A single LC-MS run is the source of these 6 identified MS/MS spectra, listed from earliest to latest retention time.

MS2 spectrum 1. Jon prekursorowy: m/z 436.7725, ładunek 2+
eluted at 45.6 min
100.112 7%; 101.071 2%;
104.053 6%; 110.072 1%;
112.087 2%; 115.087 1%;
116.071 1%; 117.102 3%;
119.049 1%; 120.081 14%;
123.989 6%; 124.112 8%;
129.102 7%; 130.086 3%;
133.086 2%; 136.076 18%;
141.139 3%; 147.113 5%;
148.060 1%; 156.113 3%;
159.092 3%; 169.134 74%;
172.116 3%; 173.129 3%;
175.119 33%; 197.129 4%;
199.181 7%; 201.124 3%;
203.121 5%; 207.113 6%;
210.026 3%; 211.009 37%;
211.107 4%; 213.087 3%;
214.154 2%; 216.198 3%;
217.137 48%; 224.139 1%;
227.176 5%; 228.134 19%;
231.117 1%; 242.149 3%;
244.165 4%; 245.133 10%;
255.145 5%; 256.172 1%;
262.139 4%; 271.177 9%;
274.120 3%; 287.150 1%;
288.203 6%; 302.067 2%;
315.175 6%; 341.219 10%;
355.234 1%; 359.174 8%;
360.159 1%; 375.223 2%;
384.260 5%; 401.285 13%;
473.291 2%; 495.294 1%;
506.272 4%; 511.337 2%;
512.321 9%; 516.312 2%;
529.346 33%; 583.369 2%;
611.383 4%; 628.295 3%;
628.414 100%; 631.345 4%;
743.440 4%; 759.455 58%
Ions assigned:
- y1+ +R, 175.119
- y2+ +L, 288.203
- y3+ +L, 401.285
- y4+ +Q, 529.346
- y5+ +V, 628.414
- y6+ +M, 759.455
- b2+ +IM, 245.133
- y2-NH3+, 271.177
- y3-NH3+, 384.260
- y4-H2O+, 511.337
- y4-NH3+, 512.321
- y5-NH3+, 611.383
- a2+, 217.137
- LL-CO internal, 199.181
- MV-CO internal, 203.121
- QL-CO internal, 214.154
- LL internal, 227.176
- VQ internal, 228.134
- MV internal, 231.117
- QL internal, 242.149
- VQL internal, 341.219
- QLL internal, 355.234
- MVQ internal, 359.174
- immonium Q, 101.071
- immonium M, 104.053
- immonium R-NH3, 112.087
Leading candidate: IMVQLLR, probability 0.99
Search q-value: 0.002

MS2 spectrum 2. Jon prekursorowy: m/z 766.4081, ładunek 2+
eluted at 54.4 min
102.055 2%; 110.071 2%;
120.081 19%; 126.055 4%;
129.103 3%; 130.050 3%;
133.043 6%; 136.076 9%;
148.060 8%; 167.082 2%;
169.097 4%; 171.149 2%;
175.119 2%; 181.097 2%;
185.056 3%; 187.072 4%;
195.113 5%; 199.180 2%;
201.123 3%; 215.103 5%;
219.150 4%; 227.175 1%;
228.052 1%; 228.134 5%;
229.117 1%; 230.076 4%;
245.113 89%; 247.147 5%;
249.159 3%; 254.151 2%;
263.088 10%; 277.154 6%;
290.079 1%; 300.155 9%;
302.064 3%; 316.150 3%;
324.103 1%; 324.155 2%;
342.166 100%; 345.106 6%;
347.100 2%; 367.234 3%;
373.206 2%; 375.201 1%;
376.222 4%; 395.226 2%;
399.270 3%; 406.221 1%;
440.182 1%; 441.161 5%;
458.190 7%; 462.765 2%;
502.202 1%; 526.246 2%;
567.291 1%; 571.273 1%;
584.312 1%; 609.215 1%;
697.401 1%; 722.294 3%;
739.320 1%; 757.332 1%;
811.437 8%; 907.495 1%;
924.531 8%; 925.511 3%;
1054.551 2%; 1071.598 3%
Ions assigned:
- y1+ +E, 148.060
- y2+ +D, 263.088
- b5+, 584.312
- b6+ +I, 697.401
- b7+ +N, 811.437
- b7++, 406.221
- b8+ +L, 924.531
- b8++, 462.765
- b9+ +F, 1071.598
- y1-H2O+, 130.050
- b5-NH3+, 567.291
- b8-NH3+, 907.495
- b9-NH3+, 1054.551
- immonium E, 102.055
- immonium F, 120.081
Leading candidate: KNVQNINLFVVDE, probability 0.99
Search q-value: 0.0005

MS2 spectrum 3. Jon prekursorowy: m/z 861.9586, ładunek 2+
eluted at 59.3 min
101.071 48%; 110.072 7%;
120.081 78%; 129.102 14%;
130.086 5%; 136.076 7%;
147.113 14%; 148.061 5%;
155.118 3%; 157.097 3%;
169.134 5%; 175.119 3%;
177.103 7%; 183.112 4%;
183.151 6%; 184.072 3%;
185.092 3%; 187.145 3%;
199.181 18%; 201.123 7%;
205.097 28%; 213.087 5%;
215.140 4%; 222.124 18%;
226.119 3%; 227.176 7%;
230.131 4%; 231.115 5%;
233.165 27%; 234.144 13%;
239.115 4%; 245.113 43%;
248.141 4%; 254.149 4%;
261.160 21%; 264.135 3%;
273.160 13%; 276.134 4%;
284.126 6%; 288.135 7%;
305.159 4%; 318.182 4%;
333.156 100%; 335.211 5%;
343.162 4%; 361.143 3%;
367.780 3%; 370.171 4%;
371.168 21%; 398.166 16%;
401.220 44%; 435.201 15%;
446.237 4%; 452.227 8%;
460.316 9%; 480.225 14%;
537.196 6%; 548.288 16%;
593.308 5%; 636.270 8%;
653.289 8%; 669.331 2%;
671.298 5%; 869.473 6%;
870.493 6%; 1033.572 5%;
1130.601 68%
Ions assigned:
- y1+ +K, 147.113
- y2+ +S, 234.144
- y4+ +LL, 460.316
- y11+, 1130.601
- b2+ +FG, 205.097
- b3+ +Q, 333.156
- b4+ +F, 480.225
- b5+ +L, 593.308
- y1-H2O+, 129.102
- y1-NH3+, 130.086
- a2+, 177.103
- a3+, 305.159
- a4+, 452.227
- LS-H2O internal, 183.112
- PD-CO internal, 185.092
- LL-CO internal, 199.181
- LS internal, 201.123
- PD internal, 213.087
- LL internal, 227.176
- FL-CO internal, 233.165
- QF-CO internal, 248.141
- FL internal, 261.160
- QF internal, 276.134
- PDA internal, 284.126
- PDAN internal, 398.166
- GQFL internal, 446.237
- immonium Q, 101.071
- immonium F, 120.081
Leading candidate: FGQFLPDANSSVLLSK, probability 0.99
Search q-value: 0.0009

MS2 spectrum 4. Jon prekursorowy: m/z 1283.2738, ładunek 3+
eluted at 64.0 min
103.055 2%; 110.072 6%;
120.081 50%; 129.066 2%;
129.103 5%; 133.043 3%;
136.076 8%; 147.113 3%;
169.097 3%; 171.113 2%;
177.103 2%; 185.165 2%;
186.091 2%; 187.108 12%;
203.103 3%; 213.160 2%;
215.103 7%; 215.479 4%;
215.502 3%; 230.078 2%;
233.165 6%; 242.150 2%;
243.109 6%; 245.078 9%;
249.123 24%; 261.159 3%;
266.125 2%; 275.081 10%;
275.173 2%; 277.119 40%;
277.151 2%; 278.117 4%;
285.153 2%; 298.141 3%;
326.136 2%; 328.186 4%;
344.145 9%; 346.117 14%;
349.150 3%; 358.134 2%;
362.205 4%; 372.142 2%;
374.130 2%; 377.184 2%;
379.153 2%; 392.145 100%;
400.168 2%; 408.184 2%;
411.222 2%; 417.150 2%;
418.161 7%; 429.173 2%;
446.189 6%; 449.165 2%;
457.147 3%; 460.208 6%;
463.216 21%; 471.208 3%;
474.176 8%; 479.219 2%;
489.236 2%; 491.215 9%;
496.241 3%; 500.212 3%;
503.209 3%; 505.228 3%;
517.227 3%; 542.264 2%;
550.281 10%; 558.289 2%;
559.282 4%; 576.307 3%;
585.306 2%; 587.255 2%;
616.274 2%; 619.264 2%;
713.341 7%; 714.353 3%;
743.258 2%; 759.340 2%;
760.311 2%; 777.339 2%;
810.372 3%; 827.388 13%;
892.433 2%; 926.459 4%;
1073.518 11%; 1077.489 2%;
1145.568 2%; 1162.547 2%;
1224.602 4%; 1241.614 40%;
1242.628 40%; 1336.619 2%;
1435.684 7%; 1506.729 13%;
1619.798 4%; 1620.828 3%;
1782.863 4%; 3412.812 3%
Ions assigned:
- y1+ +K, 147.113
- y2+ +Q, 275.173
- y3+ +S, 362.205
- y5+ +ST, 550.281
- y6+ +Y, 713.341
- y7+ +N, 827.388
- y8+ +V, 926.459
- y9+ +F, 1073.518
- y11+ +PA, 1241.614
- y13+ +GH, 1435.684
- y14+ +A, 1506.729
- y15+ +I, 1619.798
- y16+ +Y, 1782.863
- y21++, 1162.547
- y24++ +NYA, 1336.619
- b2+ +FE, 277.119
- b3+ +D, 392.145
- b4+ +V, 491.215
- y1-H2O+, 129.103
- y7-NH3+, 810.372
- y11-NH3+, 1224.602
- b3-H2O+, 374.130
- b7-H2O+, 714.353
- a2+, 249.123
- a4+, 463.216
- GA internal, 129.066
- PA internal, 169.097
- LG internal, 171.113
- VL-CO internal, 185.165
- DV-CO internal, 187.108
- VL internal, 213.160
- DV internal, 215.103
- DN internal, 230.078
- QI internal, 242.150
- NQ internal, 243.109
- ED internal, 245.078
- AGH internal, 266.125
- C(cam)N internal, 275.081
- NAV internal, 285.153
- EDV-H2O internal, 326.136
- DVL internal, 328.186
- EDV internal, 344.145
- AC(cam)N internal, 346.117
- NYA internal, 349.150
- DNQ internal, 358.134
- VNY internal, 377.184
- ADNQ internal, 429.173
- immonium H, 110.072
- immonium F, 120.081
- immonium C(cam), 133.043
- immonium Y, 136.076
- y11+ M+1, 1242.628
Leading candidate: FEDVLGAC(cam)NAVNYAADNQIYIAGHPAFVNYSTSQK, probability 0.99
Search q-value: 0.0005

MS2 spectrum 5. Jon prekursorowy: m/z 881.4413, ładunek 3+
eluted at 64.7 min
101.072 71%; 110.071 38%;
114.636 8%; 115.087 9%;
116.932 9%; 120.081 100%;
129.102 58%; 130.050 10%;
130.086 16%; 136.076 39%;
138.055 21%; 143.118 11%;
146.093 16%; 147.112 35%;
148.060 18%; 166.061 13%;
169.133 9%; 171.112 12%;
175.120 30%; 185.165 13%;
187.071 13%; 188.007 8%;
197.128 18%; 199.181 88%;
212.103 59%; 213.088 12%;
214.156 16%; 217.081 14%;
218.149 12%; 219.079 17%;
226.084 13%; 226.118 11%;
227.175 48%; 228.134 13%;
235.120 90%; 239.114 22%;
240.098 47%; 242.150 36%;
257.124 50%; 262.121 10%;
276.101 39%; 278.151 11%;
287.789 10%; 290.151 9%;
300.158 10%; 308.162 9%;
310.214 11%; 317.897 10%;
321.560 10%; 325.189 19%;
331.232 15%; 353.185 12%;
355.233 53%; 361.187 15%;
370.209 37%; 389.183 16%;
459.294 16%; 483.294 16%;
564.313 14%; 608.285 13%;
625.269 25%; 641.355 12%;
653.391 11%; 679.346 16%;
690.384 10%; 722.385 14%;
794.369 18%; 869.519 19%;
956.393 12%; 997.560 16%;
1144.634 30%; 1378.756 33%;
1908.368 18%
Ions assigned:
- y1+ +K, 147.112
- y2+ +A, 218.149
- y3+ +L, 331.232
- y4+ +Q, 459.294
- b2+ +LL, 227.175
- b3+ +Q, 355.233
- b4+ +Q, 483.294
- b6+ +IG, 653.391
- y1-H2O+, 129.102
- y1-NH3+, 130.086
- y9-CH4SO+, 997.560
- y10-CH4SO+, 1144.634
- a2+, 199.181
- LQQ internal, 370.209
- LM(ox)Q internal, 389.183
- PHFQD internal, 625.269
- immonium Q, 101.072
- immonium H, 110.071
- immonium F, 120.081
Leading candidate: LLQQIGESDTDPHFQDVLM(ox)QLAK, probability 0.90
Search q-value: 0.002

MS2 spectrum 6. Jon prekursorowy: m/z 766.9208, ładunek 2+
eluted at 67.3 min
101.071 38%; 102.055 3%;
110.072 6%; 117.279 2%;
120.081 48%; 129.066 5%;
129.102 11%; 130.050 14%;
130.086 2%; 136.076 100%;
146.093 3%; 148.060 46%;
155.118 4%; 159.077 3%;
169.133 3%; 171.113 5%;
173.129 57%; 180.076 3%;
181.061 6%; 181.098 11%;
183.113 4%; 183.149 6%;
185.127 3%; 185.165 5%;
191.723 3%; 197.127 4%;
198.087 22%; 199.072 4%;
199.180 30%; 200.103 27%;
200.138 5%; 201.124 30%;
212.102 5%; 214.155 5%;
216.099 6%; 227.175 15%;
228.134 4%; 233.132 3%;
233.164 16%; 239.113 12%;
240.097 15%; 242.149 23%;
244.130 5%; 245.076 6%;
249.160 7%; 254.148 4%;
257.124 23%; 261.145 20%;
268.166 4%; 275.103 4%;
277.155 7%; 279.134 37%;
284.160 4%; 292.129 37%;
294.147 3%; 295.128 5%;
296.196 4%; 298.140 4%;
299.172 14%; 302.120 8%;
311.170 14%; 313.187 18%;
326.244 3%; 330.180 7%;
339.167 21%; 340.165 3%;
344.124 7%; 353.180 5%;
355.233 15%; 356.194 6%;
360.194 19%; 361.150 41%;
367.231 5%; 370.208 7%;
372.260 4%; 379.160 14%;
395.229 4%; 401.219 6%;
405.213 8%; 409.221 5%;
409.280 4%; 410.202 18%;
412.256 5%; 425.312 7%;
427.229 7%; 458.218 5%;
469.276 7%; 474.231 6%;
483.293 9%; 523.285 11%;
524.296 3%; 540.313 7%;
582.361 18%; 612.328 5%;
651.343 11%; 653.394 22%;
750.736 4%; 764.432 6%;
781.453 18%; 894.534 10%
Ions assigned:
- y1+ +E, 148.060
- y2+ +I, 261.145
- b2+ +LL, 227.175
- b3+ +Q, 355.233
- b4+ +Q, 483.293
- b5+ +V, 582.361
- b6+ +A, 653.394
- b7+ +Q, 781.453
- b8+ +I, 894.534
- y1-H2O+, 130.050
- y4-H2O+, 458.218
- b7-NH3+, 764.432
- a2+, 199.180
- QVA internal, 299.172
- AQI internal, 313.187
- QQV internal, 356.194
- YQS-H2O internal, 361.150
- LQQ internal, 370.208
- YQS internal, 379.160
- QIY internal, 405.213
- VAQI internal, 412.256
- QQVA internal, 427.229
- LQQV internal, 469.276
- immonium Q, 101.071
- immonium E, 102.055
- immonium Y, 136.076
Leading candidate: LLQQVAQIYQSIE, probability 0.99
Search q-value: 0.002

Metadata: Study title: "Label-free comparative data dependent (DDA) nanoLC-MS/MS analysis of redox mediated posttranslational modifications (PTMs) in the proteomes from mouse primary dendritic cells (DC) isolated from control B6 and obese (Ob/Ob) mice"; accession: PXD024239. The sample derives from Mus musculus. Splenic dendritic cells (Flt3-L expanded) lysed; reduced (TCEP), alkylated (iodoacetamide), digested with Lys-C, trypsin and Glu-C; C18 desalted. Easy nLC 1000, 120 min gradient, Q Exactive HF positive DDA top15 HCD; technical duplicates. Proteolysis was carried out with trypsin. MS instrument: Q Exactive HF.